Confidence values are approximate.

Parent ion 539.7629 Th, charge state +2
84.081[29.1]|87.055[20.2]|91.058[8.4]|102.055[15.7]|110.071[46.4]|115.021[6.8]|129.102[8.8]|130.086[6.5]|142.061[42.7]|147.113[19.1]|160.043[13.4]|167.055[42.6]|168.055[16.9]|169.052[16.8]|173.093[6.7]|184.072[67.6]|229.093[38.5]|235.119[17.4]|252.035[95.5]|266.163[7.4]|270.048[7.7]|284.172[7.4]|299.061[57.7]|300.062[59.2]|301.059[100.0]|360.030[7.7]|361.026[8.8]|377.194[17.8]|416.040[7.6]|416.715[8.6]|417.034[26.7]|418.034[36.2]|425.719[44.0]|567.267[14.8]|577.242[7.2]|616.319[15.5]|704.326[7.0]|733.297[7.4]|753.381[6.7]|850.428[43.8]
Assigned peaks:
147.113	y1
284.172	y2
616.319	y5
753.381	y6
377.194	y6(2+)
850.428	y7
425.719	y7(2+)
229.093	b2
577.242	b5
129.102	y1-H2O
130.086	y1-NH3
266.163	y2-H2O
87.055	a1
567.267	int PHNFA
704.326	int PHNFAH
84.081	K-NH3 immonium
110.071	H immonium
Proposed sequence: (cam)-GNPHNFAHK (fair, 65%) or something else (speculative, 35%)
Observed mass: 1077.511 Da

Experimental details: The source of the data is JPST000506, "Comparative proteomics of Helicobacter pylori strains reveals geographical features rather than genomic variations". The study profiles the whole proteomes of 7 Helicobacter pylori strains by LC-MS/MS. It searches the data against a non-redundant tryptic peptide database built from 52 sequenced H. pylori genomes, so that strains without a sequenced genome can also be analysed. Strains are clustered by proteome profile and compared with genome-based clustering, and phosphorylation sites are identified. Recorded for this sample: organism: Helicobacter pylori. Proteins were proteolysed with trypsin.